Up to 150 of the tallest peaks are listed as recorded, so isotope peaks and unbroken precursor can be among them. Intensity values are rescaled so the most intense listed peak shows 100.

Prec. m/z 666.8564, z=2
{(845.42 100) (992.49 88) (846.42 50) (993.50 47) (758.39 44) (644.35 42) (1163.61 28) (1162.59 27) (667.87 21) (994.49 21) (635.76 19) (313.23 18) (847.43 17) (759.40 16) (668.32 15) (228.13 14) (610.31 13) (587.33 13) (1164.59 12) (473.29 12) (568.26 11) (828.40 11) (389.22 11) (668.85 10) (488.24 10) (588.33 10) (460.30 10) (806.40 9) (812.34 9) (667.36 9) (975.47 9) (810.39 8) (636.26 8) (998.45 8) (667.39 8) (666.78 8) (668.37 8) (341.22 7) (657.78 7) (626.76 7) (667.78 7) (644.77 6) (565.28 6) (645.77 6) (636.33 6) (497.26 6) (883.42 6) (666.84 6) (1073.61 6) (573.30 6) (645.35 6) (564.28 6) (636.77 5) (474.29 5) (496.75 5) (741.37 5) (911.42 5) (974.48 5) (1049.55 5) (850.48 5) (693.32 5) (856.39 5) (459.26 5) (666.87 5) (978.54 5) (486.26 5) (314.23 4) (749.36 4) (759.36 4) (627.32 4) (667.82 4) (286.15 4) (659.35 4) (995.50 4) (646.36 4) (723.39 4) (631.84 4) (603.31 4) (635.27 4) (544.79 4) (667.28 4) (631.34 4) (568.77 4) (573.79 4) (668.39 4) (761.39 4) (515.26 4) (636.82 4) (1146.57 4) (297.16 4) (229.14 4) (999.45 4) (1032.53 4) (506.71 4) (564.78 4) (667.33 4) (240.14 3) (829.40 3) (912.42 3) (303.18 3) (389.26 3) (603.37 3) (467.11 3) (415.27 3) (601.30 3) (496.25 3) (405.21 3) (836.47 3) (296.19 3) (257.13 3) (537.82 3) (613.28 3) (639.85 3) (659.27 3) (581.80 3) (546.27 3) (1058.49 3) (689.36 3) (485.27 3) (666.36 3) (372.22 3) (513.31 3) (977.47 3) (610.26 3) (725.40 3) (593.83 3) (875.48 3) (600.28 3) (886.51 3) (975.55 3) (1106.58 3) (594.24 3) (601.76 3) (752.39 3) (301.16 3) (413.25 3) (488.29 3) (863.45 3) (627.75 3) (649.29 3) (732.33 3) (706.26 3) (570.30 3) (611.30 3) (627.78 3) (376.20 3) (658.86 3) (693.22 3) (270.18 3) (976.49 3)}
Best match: AVGLFSNGNGLQR (0.99)
Modifications: none
Chemical formula: C57H93N19O18
Calculated monoisotopic mass: 1331.6946 Da
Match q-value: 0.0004
Measured neutral mass: 1331.698 Da
Peak assignments: 228.13 (b3), 270.18 (int(VGL)), 286.15 (y2-NH3), 303.18 (y2), 313.23 (a4), 314.23 (a4 isotope), 341.22 (b4), 473.29 (y4), 488.29 (b5), 496.75 (y9(2+)), 570.30 (y5-NH3), 573.30 (y11-NH3(2+)), 581.80 (y11(2+)), 587.33 (y5), 588.33 (y5 isotope), 627.32 (y6-NH3), 631.34 (y12(2+)), 631.84 (y12(2+) isotope), 644.35 (y6), 645.35 (y6 isotope), 646.36 (y6 2nd isotope), 689.36 (b7), 741.37 (y7-NH3), 758.39 (y7), 759.40 (y7 isotope), 828.40 (y8-NH3), 829.40 (y8-NH3 isotope), 845.42 (y8), 846.42 (y8 isotope), 847.43 (y8 2nd isotope), 974.48 (y9-H2O), 975.47 (y9-NH3), 992.49 (y9), 993.50 (y9 isotope), 994.49 (y9 2nd isotope), 995.50 (y9 3rd isotope), 1162.59 (y11)

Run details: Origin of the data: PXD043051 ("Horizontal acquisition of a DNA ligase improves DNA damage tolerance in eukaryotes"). The biological material was derived from Adineta vaga. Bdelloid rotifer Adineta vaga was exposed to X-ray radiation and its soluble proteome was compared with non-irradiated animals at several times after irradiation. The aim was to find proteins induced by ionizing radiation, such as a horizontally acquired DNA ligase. Experimental condition: material: whole animal soluble protein extract. Proteins were proteolysed with trypsin. Instrument of acquisition: timsTOF Pro.